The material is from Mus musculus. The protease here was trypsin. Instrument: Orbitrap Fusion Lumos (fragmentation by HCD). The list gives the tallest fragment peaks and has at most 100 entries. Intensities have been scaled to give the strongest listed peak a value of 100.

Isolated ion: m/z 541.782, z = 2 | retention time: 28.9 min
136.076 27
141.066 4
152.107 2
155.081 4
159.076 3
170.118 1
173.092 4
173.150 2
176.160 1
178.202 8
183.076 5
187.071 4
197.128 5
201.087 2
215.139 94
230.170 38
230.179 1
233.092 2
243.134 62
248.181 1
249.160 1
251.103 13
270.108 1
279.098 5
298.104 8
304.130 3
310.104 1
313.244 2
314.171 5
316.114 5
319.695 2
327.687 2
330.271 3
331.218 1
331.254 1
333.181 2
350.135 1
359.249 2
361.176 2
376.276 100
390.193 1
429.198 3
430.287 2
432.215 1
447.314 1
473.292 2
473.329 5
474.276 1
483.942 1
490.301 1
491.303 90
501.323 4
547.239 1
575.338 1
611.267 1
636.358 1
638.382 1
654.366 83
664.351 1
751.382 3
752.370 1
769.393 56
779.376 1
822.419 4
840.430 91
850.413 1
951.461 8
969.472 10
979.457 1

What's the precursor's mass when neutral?
Neutral mass: 1081.549 Da; formula: (m/z − 1.00728) × 2.

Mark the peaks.
y1 at 376.28, a2 at 215.14, y5 at 840.43, y2 at 491.30, y3 at 654.37, b2 at 243.13, y4 at 769.39, intact tag at 230.17, immonium Y at 136.08, int(DY-CO) at 251.10, y6 at 969.47, y6-H2O at 951.46, int(EAD-H2O) at 298.10, int(DY) at 279.10, int(EAD) at 316.11, int(EA-H2O) at 183.08, b3 at 314.17, int(AD) at 187.07, y5-H2O at 822.42, int(EA-CO) at 173.09, y4-H2O at 751.38, int(AD-CO) at 159.08, b4 at 429.20, y2-H2O at 473.29, y1-NH3 at 359.25, int(EA) at 201.09, y3-H2O at 636.36, y4-NH3 at 752.37, int(ADY) at 350.14, y2-NH3 at 474.28

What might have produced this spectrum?
LEADYDK[TMT6plex]
Estimated confidence: very strong
Next best: none in contention

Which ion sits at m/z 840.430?
mz=840.430; ion=y5; description=the last 5 residues (ADYDK), charge 1+

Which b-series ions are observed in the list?
b2, b3 and b4.

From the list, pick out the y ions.
y1, y2, y3, y4, y5 and y6.

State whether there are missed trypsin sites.
No site was missed.